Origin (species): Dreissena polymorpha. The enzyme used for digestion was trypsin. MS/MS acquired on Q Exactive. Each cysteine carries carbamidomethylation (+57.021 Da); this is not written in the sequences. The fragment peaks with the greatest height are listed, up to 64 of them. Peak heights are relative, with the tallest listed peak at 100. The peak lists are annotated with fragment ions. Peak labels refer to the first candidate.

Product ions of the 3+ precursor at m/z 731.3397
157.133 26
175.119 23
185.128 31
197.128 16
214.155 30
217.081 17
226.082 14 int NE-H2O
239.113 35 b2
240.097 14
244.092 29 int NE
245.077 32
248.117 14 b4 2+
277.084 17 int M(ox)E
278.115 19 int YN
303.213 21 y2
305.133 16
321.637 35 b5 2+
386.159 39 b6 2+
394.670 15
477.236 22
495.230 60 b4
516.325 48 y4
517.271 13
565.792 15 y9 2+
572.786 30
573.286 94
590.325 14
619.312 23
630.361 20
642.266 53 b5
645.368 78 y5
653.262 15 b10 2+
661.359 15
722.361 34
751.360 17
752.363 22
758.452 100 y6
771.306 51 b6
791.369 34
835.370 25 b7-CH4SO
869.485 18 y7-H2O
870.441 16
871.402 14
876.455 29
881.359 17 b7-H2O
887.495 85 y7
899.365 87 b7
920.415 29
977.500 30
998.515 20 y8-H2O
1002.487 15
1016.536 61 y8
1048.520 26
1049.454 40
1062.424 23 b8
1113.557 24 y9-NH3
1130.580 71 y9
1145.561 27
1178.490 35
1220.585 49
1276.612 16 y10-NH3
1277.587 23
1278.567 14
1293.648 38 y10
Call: HTQQM(ox)EQYNEELENVRK
Match confidence: 99%
Could also be: nothing close
Formula: C90H142N28O34S | Monoisotopic mass: 2190.9964 Da | Mass error: +0.4 ppm | Share of listed intensity explained: 55% | Cleavages seen: 12 of 16 | Order not shown by the fragments: H1-T2, N14-V15, R16-K17